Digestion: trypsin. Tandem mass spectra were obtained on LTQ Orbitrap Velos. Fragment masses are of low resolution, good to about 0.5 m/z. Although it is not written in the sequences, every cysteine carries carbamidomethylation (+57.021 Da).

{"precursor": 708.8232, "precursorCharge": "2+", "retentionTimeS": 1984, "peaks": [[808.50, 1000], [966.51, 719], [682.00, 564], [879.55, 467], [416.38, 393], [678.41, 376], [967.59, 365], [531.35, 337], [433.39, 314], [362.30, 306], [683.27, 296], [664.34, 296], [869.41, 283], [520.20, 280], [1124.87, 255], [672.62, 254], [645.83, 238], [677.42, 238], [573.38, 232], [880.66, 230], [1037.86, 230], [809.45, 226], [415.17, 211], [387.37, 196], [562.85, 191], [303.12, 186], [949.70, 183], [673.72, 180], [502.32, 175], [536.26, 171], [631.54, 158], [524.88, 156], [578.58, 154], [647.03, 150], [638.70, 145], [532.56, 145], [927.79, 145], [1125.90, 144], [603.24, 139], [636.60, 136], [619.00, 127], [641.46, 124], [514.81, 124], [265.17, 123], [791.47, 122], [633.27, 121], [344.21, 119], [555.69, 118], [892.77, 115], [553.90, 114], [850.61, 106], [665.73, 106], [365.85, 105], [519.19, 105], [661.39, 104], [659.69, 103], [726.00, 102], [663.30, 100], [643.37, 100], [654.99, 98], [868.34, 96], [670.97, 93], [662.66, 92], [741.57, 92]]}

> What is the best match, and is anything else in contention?
EYSASANYDLQR
Posterior probability: 99%

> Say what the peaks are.
m/z 416.38: y3
m/z 531.35: y4
m/z 808.50: y6
m/z 879.55: y7
m/z 966.51: y8
m/z 562.85: y10++
m/z 677.42: y5-NH3
m/z 791.47: y6-NH3
m/z 362.30: b3-H2O
m/z 869.41: b8-NH3
m/z 265.17: a2
m/z 809.45: y6 isotope
m/z 880.66: y7 isotope
m/z 967.59: y8 isotope

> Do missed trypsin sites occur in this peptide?
No site was missed.